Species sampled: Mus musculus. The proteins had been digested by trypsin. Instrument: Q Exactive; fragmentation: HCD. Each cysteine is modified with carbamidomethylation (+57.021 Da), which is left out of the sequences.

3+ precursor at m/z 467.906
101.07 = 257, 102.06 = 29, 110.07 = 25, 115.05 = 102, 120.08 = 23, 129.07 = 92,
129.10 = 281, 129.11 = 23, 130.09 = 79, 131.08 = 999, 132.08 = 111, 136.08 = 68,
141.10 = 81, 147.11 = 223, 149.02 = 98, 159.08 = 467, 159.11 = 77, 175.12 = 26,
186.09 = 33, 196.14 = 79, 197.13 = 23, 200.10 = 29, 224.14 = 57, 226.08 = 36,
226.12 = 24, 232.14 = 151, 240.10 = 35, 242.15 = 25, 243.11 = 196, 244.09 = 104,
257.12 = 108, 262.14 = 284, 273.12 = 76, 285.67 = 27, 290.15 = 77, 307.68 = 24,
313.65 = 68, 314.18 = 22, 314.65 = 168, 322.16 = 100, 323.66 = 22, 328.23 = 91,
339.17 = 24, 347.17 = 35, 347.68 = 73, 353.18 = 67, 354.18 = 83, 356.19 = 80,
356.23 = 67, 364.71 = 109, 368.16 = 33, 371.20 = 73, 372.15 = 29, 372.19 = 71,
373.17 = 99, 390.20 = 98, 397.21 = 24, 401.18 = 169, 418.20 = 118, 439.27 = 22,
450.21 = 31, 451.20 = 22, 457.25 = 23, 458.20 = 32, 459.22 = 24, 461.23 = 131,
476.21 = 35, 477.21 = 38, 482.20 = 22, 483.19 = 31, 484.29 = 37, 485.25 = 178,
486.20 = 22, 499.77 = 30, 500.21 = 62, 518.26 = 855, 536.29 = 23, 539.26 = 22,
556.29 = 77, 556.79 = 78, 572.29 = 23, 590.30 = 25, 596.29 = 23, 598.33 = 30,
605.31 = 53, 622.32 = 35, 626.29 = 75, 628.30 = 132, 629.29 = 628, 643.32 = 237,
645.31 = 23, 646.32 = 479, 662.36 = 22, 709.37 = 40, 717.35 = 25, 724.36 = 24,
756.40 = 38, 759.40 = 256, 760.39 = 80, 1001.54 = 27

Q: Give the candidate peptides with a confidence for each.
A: {"SANQK[+114.0429]IQGAQDK": "99%"}

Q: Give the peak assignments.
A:
mz,ion
147.11,y1
262.14,y2
390.20,y3
461.23,y4
518.26,y5
646.32,y6
323.66,y6²⁺
759.40,y7
1001.54,y8
622.32,y10²⁺
159.08,b2
273.12,b3
401.18,b4
643.32,b5
322.16,b5²⁺
756.40,b6
628.30,b11²⁺
129.10,y1-H2O
130.09,y1-NH3
372.19,y3-H2O
373.17,y3-NH3
629.29,y6-NH3
314.65,y6-H2O²⁺
556.29,y9-H2O²⁺
556.79,y9-NH3²⁺
626.29,b5-NH3
313.65,b5-NH3²⁺
131.08,a2
129.07,internal GA
186.09,internal AN
200.10,internal AQ
242.15,internal IQ
243.11,internal NQ
244.09,internal QD
257.12,internal QGA
328.23,internal K[+114.0429]I-CO
356.23,internal K[+114.0429]I
371.20,internal QK[+114.0429]
372.15,internal GAQD
484.29,internal QK[+114.0429]I
485.25,internal NQK[+114.0429]
598.33,internal NQK[+114.0429]I
101.07,immonium Q

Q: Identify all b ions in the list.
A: b2, b3, b4, b5, b6 and b11.

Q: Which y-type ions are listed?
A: y1, y2, y3, y4, y5, y6, y7, y8 and y10.

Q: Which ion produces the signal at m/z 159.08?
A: The peak at m/z 159.08 is assigned to b2, which represents the first 2 residues (SA), charge 1+.

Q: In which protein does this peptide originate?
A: Perilipin-2 (Plin2, P43883), residues 267 to 278.